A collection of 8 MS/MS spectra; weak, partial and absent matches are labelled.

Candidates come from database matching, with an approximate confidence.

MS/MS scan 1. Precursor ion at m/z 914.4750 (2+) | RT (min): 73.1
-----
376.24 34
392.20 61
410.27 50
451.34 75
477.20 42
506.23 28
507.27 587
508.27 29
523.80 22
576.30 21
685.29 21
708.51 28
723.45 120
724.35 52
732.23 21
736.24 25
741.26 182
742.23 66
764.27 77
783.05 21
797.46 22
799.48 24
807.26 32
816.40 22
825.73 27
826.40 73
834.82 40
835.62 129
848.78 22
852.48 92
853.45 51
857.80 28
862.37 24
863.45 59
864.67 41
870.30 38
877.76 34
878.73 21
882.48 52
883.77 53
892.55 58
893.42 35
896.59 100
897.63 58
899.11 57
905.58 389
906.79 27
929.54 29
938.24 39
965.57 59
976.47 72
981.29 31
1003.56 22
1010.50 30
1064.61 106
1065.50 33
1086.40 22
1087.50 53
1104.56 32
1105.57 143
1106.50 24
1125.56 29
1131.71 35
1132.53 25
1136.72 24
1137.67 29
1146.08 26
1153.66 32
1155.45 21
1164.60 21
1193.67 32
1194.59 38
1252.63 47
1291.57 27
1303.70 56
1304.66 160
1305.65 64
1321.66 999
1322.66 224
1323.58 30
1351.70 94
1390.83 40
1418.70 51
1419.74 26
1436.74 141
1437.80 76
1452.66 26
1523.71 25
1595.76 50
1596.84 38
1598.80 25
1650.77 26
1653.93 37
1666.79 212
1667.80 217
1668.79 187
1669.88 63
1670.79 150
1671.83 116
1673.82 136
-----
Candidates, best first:
- (tmtpro)-SN(deam)QEVLEFVTSGGR (prob. 0.90)
- (tmtpro)-SNQ(deam)EVLEFVTSGGR (prob. 0.05)
The fragments leave the site open.
Mods: a TMTpro tag on the N-terminus and deamidation on N2; Molecular formula: C72[13C]7H127N19[15N]2O28; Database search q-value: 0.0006
Explained peaks, taking the likeliest candidate: y12 (1321.66), b2 (507.27), p-18(2+) (905.58), y12+i (1322.66), y12-17 (1304.66), b7 (1105.57), y13 (1436.74), y7 (723.45), y10 (1064.61), b9 (1351.70), y8 (852.48), y13+i (1437.80), b6 (976.47), y12-17+i (1305.65), b1 (392.20), y9 (965.57), b5 (863.45), y12-18 (1303.70), b7-18 (1087.50), y7+i (724.35), y8+i (853.45), y13-18 (1418.70), b8 (1252.63), y5 (477.20), b12 (1596.84), b13 (1653.93), y4 (376.24), y10+i (1065.50), y11 (1193.67), b2+i (508.27), b10 (1452.66), b7+i (1106.50), y6 (576.30)

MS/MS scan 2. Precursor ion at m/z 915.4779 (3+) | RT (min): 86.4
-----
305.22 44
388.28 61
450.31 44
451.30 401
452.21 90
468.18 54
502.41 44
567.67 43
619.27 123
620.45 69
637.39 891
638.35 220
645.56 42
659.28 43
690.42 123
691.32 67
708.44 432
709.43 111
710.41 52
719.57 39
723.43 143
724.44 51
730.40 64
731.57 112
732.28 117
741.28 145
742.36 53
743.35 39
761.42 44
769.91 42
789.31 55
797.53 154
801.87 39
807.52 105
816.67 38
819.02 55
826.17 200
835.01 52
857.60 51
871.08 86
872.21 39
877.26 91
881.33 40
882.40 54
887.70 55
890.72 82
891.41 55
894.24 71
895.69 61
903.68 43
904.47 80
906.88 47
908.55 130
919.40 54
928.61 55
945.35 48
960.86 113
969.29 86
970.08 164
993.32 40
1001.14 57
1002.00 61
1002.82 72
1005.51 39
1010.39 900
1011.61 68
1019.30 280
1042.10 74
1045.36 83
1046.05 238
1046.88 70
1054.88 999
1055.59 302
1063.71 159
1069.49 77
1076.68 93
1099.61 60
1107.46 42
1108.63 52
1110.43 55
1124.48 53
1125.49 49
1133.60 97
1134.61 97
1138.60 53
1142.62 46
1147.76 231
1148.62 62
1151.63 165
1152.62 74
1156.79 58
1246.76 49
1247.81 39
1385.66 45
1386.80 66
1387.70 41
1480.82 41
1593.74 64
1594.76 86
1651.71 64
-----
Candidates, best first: no confident match

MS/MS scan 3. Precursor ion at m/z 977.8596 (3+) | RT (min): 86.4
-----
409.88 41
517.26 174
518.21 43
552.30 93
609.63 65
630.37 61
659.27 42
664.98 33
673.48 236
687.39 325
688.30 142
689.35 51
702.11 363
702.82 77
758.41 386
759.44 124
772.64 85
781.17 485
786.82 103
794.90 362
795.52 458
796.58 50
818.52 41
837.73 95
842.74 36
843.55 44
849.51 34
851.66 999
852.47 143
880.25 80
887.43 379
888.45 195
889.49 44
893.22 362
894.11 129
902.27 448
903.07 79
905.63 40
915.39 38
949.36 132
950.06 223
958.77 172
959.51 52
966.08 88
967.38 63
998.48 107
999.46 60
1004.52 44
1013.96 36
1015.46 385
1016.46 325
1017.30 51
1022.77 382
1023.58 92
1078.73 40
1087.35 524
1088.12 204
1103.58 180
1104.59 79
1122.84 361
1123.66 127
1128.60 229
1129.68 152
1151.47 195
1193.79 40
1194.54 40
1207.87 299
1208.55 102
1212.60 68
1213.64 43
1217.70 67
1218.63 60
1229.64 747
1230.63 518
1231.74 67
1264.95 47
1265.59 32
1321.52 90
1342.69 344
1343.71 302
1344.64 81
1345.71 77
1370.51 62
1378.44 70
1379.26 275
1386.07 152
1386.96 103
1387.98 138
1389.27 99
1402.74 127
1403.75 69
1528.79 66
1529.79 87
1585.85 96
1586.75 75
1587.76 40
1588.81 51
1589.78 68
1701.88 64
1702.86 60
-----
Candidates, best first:
- (tmtpro)-RVEESVVNQGWITLQ(deam)EAGINLDR (prob. 0.50)
- (tmtpro)-RVEESVVNQGWITLQEAGINLDR via the M+1 peak (prob. 0.40)
Explained peaks, taking the likeliest candidate: b12(2+) (851.66), b16(2+) (1087.35), b13(2+) (902.27), y7 (758.41), b15(2+) (1022.77), y8 (887.43), b10(2+) (702.11), b13-18(2+) (893.22), b11(2+) (794.90), y9 (1016.46), y6 (687.39), b22(2+) (1379.26), b9(2+) (673.48), b18(2+) (1151.47), b7 (1103.58), y4 (517.26), b14(2+) (958.77), y6+i (688.30), b10 (1402.74), y7+i (759.44), y9-18 (998.48), b19(2+) (1208.55), b7(2+) (552.30), b21(2+) (1321.52), y13 (1529.79), b7+i (1104.59), b10+i (1403.75), y11-18 (1212.60), b8 (1217.70), b12 (1701.88), y5 (630.37), b8+i (1218.63), b12+i (1702.86), y9+i (1017.30), b11 (1588.81), b6 (1004.52), y4+i (518.21), b4 (818.52), b4(2+) (409.88), b5 (905.63)

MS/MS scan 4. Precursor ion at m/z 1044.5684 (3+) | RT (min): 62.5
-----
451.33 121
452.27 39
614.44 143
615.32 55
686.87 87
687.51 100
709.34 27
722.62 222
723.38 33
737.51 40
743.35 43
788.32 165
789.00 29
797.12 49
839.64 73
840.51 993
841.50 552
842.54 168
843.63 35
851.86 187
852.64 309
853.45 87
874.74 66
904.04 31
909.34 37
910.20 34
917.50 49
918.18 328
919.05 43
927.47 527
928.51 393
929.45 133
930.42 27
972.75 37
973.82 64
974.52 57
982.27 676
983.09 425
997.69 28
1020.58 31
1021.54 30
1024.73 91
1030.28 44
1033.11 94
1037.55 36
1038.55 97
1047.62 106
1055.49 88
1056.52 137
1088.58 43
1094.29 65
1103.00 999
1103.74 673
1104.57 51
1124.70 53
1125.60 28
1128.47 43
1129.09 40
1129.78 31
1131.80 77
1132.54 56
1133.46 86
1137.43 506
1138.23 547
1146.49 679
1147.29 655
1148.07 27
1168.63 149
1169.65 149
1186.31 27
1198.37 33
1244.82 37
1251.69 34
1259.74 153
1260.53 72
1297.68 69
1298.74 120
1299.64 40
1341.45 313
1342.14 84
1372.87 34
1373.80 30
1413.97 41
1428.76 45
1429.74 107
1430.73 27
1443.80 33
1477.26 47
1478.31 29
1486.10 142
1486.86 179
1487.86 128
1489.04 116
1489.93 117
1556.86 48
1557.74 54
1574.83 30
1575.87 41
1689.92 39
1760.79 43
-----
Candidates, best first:
- (tmtpro)-K(tmtpro)HQELQAMQMELQSPEYK(tmtpro) via the M+1 peak (prob. 0.80)
- (tmtpro)-K(tmtpro)HQELQAMQMELQ(deam)SPEYK(tmtpro) (prob. 0.05)
- (tmtpro)-K(tmtpro)HQELQAMQ(deam)MELQSPEYK(tmtpro) (prob. 0.05)
A deamidated peptide is hard to tell from a heavier isotope of the unmodified one.
Explained peaks, taking the likeliest candidate: b13(2+) (1103.00), y4 (840.51), b14(2+) (1146.49), b11(2+) (982.27), y4+i (841.50), y5 (927.47), y5+i (928.51), b7(2+) (722.62), b9(2+) (851.86), b8(2+) (788.32), y7 (1168.63), y2 (614.44), y15-17(2+) or y15-18(2+) (1056.52), y1 (451.33), y6 (1055.49), b6(2+) or b12-18(3+) (686.87), b4 (1131.80), y8 (1297.68), b2 (874.74), y2+i (615.32), b10(2+) (917.50), y9 (1428.76), y3 (743.35), y16(2+) (1129.09), b1 (737.51), y1+i (452.27), b5 (1244.82), y6-18 (1037.55), b6 (1372.87), b7 (1443.80), b8 (1574.83), b6+i (1373.80)

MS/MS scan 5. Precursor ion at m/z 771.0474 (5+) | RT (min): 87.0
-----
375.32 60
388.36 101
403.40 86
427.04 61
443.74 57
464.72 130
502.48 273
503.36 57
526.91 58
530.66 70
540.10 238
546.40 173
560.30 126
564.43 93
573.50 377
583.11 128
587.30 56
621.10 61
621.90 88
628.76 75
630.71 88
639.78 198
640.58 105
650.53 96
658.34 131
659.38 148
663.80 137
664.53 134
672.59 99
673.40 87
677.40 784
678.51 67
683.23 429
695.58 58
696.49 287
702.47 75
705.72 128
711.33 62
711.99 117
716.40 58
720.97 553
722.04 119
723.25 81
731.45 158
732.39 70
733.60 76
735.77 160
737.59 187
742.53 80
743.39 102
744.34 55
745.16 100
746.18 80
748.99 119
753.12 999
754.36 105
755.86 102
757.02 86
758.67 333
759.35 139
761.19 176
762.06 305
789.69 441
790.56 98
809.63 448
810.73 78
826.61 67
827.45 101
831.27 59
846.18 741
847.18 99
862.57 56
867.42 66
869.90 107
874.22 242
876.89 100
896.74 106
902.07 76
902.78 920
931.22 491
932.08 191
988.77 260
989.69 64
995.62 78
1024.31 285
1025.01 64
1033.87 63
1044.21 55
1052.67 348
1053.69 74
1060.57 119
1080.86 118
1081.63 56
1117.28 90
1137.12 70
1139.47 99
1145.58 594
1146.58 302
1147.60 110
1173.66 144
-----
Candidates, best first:
- (tmtpro)-GIDK(tmtpro)QGALLLEQDGIIK(tmtpro)PWMGGEISLR via the M+1 peak (prob. 0.99)
Mods: a TMTpro tag on the N-terminus, a TMTpro tag on K4 and a TMTpro tag on K17; Molecular formula: C155[13C]21H292N38[15N]6O48S; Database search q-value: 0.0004
Explained peaks: b9(2+) (753.12), y13(2+) or b17(3+) (902.78), y12(2+) (846.18), y10 (1145.58), y14(2+) (931.22), b10(2+) (809.63), y11(2+) (789.69), y10(2+) (573.50), y16(2+) (1052.67), y10+i (1146.58), b14(2+) (1024.31), y15(2+) (988.77), b11(2+) (874.22), y7 (731.45), y18(2+) (1173.66), b15(2+) (1080.86), y17(2+) (1117.28), b13(2+) (995.62), y7+i (732.39), b16(2+) (1137.12), y3 (375.32), y8 (862.57)

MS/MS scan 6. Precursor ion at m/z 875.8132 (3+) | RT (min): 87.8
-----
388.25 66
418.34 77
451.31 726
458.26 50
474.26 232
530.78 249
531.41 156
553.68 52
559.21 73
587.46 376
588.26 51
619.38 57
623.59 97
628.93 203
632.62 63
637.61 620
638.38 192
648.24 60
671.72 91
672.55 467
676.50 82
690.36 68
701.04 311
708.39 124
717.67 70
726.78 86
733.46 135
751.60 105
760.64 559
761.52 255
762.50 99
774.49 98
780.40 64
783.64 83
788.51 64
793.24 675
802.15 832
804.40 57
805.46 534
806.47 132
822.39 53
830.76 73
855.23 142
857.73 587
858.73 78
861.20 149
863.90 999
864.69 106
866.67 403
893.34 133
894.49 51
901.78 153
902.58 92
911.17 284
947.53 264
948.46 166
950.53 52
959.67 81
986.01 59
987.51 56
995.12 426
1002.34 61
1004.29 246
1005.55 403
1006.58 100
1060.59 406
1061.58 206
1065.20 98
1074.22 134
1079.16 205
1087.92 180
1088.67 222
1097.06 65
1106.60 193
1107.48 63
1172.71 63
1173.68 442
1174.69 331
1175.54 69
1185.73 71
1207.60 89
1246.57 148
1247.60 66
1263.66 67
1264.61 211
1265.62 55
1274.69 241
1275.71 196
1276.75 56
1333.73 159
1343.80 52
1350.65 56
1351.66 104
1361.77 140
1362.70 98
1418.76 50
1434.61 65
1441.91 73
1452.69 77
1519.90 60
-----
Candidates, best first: none found

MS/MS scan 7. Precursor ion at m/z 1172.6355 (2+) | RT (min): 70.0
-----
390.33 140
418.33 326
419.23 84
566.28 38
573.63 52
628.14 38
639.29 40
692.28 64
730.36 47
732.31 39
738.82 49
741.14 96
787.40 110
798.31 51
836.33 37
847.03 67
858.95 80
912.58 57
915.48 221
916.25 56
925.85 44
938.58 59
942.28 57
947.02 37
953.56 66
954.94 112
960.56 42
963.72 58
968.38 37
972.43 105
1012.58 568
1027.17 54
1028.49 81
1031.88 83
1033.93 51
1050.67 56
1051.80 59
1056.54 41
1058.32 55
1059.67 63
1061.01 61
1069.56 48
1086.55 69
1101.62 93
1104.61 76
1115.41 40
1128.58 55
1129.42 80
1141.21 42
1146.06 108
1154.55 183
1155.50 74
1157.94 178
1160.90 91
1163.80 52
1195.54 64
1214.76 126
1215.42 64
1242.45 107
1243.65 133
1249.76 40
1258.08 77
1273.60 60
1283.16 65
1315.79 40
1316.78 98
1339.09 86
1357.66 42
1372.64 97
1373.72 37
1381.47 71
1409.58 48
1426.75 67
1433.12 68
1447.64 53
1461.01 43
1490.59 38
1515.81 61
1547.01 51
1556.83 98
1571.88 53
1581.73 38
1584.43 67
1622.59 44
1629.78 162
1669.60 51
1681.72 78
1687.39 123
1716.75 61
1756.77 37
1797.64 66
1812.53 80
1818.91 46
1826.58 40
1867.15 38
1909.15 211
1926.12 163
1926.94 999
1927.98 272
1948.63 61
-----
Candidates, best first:
- (tmtpro)-IPLSQEEITLQGHAFEAR via the M+1 peak (prob. 0.95)
Mods: a TMTpro tag on the N-terminus; Molecular formula: C98[13C]7H168N26[15N]2O32; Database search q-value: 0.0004
Explained peaks: b1 (418.33), y8 (915.48), y17 (1926.12), a1 (390.33), b8 (1214.76), y7 (787.40), y11 (1242.45), b6 (972.43), b11 (1556.83), b7 (1101.62), b1+i (419.23), y9 (1028.49), y10 (1129.42), y6 (730.36), b9 (1315.79)

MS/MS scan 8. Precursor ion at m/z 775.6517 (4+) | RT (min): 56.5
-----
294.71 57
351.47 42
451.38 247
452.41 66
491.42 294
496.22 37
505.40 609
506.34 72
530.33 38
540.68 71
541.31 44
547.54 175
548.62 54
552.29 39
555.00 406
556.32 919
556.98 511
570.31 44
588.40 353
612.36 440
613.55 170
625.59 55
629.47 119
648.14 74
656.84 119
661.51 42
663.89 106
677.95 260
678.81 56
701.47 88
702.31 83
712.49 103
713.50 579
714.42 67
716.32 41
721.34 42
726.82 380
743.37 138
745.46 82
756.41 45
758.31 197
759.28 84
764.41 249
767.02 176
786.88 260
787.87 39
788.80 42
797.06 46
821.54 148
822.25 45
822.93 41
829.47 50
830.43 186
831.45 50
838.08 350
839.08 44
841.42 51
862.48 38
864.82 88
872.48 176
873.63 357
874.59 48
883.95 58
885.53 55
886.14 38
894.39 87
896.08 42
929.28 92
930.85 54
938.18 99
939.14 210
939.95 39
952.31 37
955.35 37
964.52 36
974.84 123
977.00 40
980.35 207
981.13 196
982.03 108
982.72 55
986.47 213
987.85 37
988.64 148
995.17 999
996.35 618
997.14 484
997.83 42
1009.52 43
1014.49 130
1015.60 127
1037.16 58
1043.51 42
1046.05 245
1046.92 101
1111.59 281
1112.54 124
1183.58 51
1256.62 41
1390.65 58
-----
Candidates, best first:
- (tmtpro)-GPAVEGGHVN(deam)MAFSQSNPPSELHK(tmtpro) (prob. 0.98)
Mods: a TMTpro tag on the N-terminus, deamidation on N10 and a TMTpro tag on K24; Molecular formula: C123[13C]14H213N33[15N]4O42S; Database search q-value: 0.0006
Explained peaks: b17(2+) (995.17), y7(2+) (556.32), b8(2+) (505.40), b12(2+) (713.50), b10(2+) (612.36), b9(2+) (555.00), y13(2+) (873.63), y2 (588.40), y12(2+) (838.08), y7 (1111.59), b11(2+) (677.95), b13(2+) (786.88), y11(2+) (764.41), y1 (451.38), y16(2+) (1046.05), y14(2+) (939.14), b5 (758.31), y4 or b14(2+) (830.43), b7 (872.48), b14-18(2+) (821.54), y17(3+) (743.37), y6 (1014.49), y7+i (1112.54), b4 (629.47), y9(2+) (656.84), b16(2+) (938.18), y3 (701.47), b15(2+) (894.39), b5+i (759.28), y1+i (452.41), y2-18 (570.31), b8 (1009.52), b18(2+) (1043.51), b22(2+) (1256.62), b3 (530.33)

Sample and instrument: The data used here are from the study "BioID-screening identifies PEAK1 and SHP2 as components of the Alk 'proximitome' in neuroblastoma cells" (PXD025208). The sample was prepared from Homo sapiens. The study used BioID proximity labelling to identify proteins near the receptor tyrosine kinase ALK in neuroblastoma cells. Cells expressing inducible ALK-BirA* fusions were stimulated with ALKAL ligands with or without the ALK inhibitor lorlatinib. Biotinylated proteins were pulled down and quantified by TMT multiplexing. Recorded for this sample: strain: neuroblastoma cell line expressing inducible ALK-BirA*; material: cells; extract: streptavidin pull-down of biotinylated proteins. The protease used was trypsin. Mass spectrometer Orbitrap Fusion Lumos, fragmentation CID. Fragment tolerance: 0.5 m/z.